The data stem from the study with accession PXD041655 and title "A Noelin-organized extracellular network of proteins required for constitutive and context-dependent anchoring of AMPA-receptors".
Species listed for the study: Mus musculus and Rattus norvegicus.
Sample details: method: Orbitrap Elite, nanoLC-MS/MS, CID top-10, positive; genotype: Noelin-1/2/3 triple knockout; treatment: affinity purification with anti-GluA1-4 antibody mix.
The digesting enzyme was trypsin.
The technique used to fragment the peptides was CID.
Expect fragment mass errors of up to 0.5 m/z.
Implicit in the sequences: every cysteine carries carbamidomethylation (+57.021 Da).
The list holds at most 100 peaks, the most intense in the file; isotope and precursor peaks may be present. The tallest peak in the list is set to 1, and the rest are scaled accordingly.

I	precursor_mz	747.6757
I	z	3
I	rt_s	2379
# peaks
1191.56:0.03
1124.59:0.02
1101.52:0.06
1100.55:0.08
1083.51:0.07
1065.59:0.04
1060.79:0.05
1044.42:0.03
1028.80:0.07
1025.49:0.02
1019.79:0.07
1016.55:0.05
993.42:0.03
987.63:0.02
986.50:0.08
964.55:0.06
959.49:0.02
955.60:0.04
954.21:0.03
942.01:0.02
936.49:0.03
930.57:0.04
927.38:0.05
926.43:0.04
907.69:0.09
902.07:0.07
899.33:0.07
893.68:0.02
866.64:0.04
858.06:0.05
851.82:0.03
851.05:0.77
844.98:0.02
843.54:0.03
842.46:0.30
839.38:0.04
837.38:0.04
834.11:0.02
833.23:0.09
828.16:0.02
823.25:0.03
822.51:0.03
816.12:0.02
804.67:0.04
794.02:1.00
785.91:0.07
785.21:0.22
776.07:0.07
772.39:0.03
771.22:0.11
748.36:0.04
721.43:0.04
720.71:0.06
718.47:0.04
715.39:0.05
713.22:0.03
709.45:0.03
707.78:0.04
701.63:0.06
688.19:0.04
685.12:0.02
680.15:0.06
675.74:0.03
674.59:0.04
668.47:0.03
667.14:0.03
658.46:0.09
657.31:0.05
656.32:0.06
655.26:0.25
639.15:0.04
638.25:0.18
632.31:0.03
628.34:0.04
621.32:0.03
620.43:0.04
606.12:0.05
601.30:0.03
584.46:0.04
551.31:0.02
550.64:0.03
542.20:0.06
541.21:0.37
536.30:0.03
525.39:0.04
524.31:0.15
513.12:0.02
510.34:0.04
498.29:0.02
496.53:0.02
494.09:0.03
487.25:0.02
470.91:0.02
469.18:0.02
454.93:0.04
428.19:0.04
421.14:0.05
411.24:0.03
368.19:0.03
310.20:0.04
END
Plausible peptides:
1. NAQNINPSSSQNSQNFAT[+27.9949]YK (0.90)
Modified residues: formylation on T18; Chemical formula: C93H141N29O36; Calculated mass: 2240.0094 Da; Precursor error: -1.8 ppm; Share of listed intensity explained: 56%; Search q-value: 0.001; Observed mass: 2240.005 Da; Order taken from the database: N1-N4, P7-S8, S10-Q11, N15-F16, A17-T18, Y19-K20
Identified fragments: 310.20 [y2] | 428.19 [b4] | 510.34 [y4] | 524.31 [b5-NH3] | 525.39 [b5-NH3 13C] | 541.21 [b5] | 542.20 [b5 13C] | 638.25 [b6-NH3] | 639.15 [b6-NH3 13C] | 655.26 [b6] | 656.32 [b6 13C] | 658.46 [y11 2+] | 771.22 [y6] | 772.39 [y6 13C] | 785.21 [y14-H2O 2+ or y14-NH3 2+] | 794.02 [y14 2+] | 839.38 [b8] | 851.05 [y15 2+] | 899.33 [y7] | 907.69 [y16 2+] | 926.43 [b9] | 986.50 [y8] | 987.63 [y8 13C] | 1100.55 [y9] | 1101.52 [y9 13C]